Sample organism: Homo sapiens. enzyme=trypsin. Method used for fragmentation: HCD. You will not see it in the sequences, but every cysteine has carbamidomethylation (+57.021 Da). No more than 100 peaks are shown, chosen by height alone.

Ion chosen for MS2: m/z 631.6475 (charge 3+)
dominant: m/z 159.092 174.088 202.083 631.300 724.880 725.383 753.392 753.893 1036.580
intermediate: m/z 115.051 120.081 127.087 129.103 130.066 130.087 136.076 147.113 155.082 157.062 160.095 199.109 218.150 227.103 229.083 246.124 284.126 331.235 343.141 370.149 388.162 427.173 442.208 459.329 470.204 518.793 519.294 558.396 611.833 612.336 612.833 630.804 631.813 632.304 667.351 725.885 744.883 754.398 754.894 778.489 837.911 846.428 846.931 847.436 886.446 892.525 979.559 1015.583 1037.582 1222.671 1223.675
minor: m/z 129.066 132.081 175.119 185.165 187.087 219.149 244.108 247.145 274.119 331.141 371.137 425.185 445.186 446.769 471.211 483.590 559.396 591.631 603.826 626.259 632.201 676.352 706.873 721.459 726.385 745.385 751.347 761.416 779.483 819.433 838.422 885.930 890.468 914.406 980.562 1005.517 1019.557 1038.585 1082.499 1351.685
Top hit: NSWGPEWGSNGYVKIAK
P(correct): 0.99
Chemical formula: C87H125N23O25 | Intensity explained: 79% | Bonds covered: 15 of 16 | Protein: Cathepsin L2 (CTSV, O60911)
Annotation: 159.092 -> W immonium; 753.392 -> y14^2; 753.893 -> y14^2+i; 724.880 -> y13^2; 1036.580 -> y10; 202.083 -> b2; 725.383 -> y13^2+i; 174.088 -> a2; 129.103 -> y1-H2O; 754.398 -> y14^2+2i; 388.162 -> b3; 846.428 -> y15^2; 218.150 -> y2; 1037.582 -> y10+i; 846.931 -> y15^2+i; 459.329 -> y4; 611.833 -> y11^2; 847.436 -> y15^2+2i; 284.126 -> int GPE; 1222.671 -> y11; 136.076 -> Y immonium; 227.103 -> int PE; 744.883 -> y14-NH3^2; 725.885 -> y13^2+2i; 331.235 -> y3; 778.489 -> y7; 147.113 -> y1; 470.204 -> int WGPE; 518.793 -> y10^2; 612.336 -> y11^2+i; 370.149 -> b3-H2O; 1223.675 -> y11+i; 837.911 -> y15-NH3^2; 558.396 -> y5; 979.559 -> y9; 892.525 -> y8; 519.294 -> y10^2+i; 155.082 -> int GP; 612.833 -> y11^2+2i; 130.087 -> y1-NH3; 246.124 -> int SW-CO; 127.087 -> int GP-CO; 199.109 -> int PE-CO; 754.894 -> y14^2+3i; 427.173 -> b4-H2O; 667.351 -> y12-H2O^2; 160.095 -> W immonium+i; 274.119 -> int SW; 980.562 -> y9+i; 559.396 -> y5+i; 726.385 -> y13^2+3i; 745.385 -> y14-NH3^2+i; 1038.585 -> y10+2i; 244.108 -> int WG; 1019.557 -> y10-NH3; 446.769 -> y8^2; 721.459 -> y6; 445.186 -> b4; 331.141 -> int SWG; 676.352 -> y12^2; 371.137 -> b3-NH3; 471.211 -> int WGPE+i